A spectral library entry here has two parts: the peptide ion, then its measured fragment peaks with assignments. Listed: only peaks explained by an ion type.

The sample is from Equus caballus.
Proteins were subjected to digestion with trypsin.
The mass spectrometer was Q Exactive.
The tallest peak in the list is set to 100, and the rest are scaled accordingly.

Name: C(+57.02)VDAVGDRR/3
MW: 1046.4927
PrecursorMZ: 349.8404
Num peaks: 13
112.088 16 imm R-17
133.044 45 a1
159.077 35 internal DA-28
166.114 100 y2^2
175.120 58 y1
187.072 21 internal DA
232.113 66 a2
301.673 9 y5^2
314.194 15 y2-17
337.192 66 y6^2
394.706 65 y7^2
444.239 22 y8^2
486.243 32 y4-17
Probability correct: 99%

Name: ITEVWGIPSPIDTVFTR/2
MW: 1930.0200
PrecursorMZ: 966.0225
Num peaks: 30
120.081 15 imm F
159.092 12 imm W
175.119 6 y1
183.150 5 internal IP-28
187.145 4 a2
197.129 19 b2-18
201.124 3 internal TV
211.145 5 internal IP
213.088 4 internal TE-18
215.140 8 b2
229.119 2 internal EV
231.099 10 internal TE
244.109 13 internal WG
326.172 25 b3-18
330.167 11 internal TEV
343.178 6 internal VWG
344.183 13 b3
357.193 5 internal WGI
415.255 5 a4
443.251 7 b4
472.221 5 internal EVWG
516.247 4 internal TEVW
623.354 23 y5
686.354 8 b6
948.520 7 y8
1114.588 4 y10-18
1132.604 100 y10
1245.688 4 y11
1302.713 21 y12
1488.789 10 y13
Probability correct: 99%

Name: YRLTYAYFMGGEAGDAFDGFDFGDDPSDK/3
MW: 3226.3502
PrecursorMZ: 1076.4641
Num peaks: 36
102.056 10 imm E
104.054 12 imm M
115.051 5 internal GG
120.082 84 imm F
129.103 9 y1-18
136.076 39 imm Y
187.072 12 internal GE
235.109 13 internal YA
244.094 22 internal GGE
258.110 8 internal GEA
262.141 12 y2
263.104 8 internal FD
300.120 14 internal DPS
303.147 5 b2-17
315.131 11 internal GGEA
320.125 10 internal FDG
349.174 12 y3
428.216 5 y4-18
435.152 10 internal DGFD
446.227 100 y4
561.254 16 y5
733.303 18 y7
768.408 21 b6
880.370 20 y8
903.475 13 a7
931.473 28 b7
995.398 13 y9
1050.544 13 a8
1078.543 24 b8
1181.583 12 a9
1199.487 13 y11
1209.583 20 b9
1314.512 15 y12
1452.663 10 b12
1453.669 10 b12 M+1
1461.577 11 y13
Probability correct: 99%

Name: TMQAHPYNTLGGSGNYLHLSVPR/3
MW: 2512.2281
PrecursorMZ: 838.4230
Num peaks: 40
101.072 21 imm Q
104.054 8 imm M
110.072 100 imm H
136.076 41 imm Y
175.120 19 y1
186.124 9 y3^2
200.104 4 internal QA
205.102 21 a2
209.104 9 internal AH
215.140 20 internal TL
216.099 8 internal NT
223.156 8 internal LH-28
233.096 15 b2
233.130 13 internal PY-28
235.120 12 internal HP
251.151 20 internal LH
255.146 16 y2-17
261.124 11 internal PY
272.173 36 y2
354.713 20 y6^2
361.156 19 b3
371.241 8 y3
375.167 14 internal PYN
432.194 14 b4
458.274 53 y4
476.216 10 internal PYNT
541.258 29 a5
569.253 28 b5
571.360 51 y5
708.418 61 y6
821.501 32 y7
984.570 13 y8
1026.444 8 b9-18
1032.521 6 y19-18^2
1044.456 9 b9
1155.627 10 y10
1299.686 9 y12
1300.687 10 y12 M+1
1356.711 37 y13
1469.786 10 y14
Probability correct: 99%

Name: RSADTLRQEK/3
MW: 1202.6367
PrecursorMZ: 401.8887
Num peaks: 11
102.056 23 imm E
112.088 24 imm R-17
129.103 66 y1-18
130.087 68 y1-17
147.113 43 y1
315.179 29 b3
387.728 21 y6^2
430.207 100 b4
464.754 26 b8^2
529.274 32 b9^2
531.254 23 b5
Probability correct: 99%